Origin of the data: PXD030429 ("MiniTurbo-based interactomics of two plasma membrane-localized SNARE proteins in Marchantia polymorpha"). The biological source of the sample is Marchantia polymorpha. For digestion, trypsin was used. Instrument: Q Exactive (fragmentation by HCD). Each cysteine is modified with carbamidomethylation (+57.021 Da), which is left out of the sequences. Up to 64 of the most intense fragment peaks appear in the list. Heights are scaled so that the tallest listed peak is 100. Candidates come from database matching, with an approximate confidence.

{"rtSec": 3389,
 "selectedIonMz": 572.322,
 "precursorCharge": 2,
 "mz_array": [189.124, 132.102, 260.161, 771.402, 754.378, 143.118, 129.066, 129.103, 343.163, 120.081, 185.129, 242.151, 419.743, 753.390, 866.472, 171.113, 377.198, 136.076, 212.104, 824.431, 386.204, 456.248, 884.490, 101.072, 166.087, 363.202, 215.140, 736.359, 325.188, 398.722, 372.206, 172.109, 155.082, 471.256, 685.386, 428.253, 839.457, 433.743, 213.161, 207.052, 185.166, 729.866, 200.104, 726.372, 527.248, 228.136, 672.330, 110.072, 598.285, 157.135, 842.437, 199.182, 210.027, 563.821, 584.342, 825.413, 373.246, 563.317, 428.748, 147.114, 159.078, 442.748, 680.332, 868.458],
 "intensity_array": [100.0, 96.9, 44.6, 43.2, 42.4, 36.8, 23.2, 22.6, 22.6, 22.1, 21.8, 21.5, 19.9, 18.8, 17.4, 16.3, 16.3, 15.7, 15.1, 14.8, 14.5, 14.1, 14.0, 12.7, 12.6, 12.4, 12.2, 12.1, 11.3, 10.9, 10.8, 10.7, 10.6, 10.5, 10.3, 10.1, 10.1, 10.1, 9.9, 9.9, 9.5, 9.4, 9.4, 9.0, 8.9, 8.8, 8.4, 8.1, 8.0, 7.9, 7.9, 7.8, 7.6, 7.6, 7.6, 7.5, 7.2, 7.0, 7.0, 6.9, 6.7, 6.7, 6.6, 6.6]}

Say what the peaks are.
132.102 y1 +L; 189.124 y2 +G; 260.161 y3 +A; 373.246 y4 +I; 200.104 b2 +QA; 672.330 b7; 771.402 b8 +V; 386.204 b8^2; 884.490 b9 +I; 442.748 b9^2; 171.113 y2-18; 242.151 y3-18; 527.248 b5-17; 598.285 b6-17; 753.390 b8-18; 754.378 b8-17; 377.198 b8-18^2; 866.472 b9-18; 433.743 b9-18^2; 101.072 a1; 172.109 a2; 563.317 precursor-18^2; 129.066 internal AG; 157.135 internal IA-28; 185.129 internal IA; 185.166 internal VI-28; 213.161 internal VI; 228.136 internal AGV; 343.163 internal DAGV; 563.821 precursor-18^2 13C

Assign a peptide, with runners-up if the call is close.
QATKDAGVIAGL
Assignment confidence: 99%

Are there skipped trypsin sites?
After K4; 1 in total.

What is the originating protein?
Uncharacterized protein (AXG93_3384s1240, A0A176WEL9), residues 232 to 243 (not unique: other genes encoding it, 2).

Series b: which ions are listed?
b2, b7, b8 and b9.

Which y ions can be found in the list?
y1, y2, y3 and y4.